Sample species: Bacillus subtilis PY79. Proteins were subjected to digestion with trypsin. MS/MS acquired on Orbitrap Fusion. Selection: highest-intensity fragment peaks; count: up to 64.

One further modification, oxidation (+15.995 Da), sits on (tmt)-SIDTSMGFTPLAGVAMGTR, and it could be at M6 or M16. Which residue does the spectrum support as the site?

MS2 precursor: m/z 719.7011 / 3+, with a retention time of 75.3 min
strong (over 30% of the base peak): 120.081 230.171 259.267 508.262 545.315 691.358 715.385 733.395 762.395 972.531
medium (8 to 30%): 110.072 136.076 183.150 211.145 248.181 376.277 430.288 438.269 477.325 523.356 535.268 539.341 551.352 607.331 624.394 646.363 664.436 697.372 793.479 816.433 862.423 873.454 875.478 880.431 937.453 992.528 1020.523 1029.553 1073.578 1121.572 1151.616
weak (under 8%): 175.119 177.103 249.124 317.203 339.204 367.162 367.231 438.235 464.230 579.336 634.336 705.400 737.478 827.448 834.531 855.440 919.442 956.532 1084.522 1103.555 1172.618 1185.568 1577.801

It is M6, and not M16, that fits y7 at 691.358, y8 at 762.395 and y10 at 972.531. Modified at M6: (tmt)-SIDTSM(ox)GFTPLAGVAMGTR.

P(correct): 0.99
Peak labels: 120.08 -> immonium F, 175.12 -> y1, 183.15 -> internal PL-CO, 211.15 -> internal PL, 230.17 -> whole tag, 249.12 -> internal FT, 317.20 -> b1, 339.20 -> internal PLAG, 430.29 -> b2, 464.23 -> y4, 535.27 -> y5, 545.32 -> b3, 634.34 -> y6, 646.36 -> b4, 691.36 -> y7, 705.40 -> a5, 715.39 -> b5-H2O, 733.40 -> b5, 762.40 -> y8, 816.43 -> b6-CH4SO, 862.42 -> b6-H2O, 873.45 -> b7-CH4SO, 875.48 -> y9, 880.43 -> b6, 919.44 -> b7-H2O, 937.45 -> b7, 972.53 -> y10, 1020.52 -> b8-CH4SO, 1073.58 -> y11, 1084.52 -> b8, 1121.57 -> b9-CH4SO, 1185.57 -> b9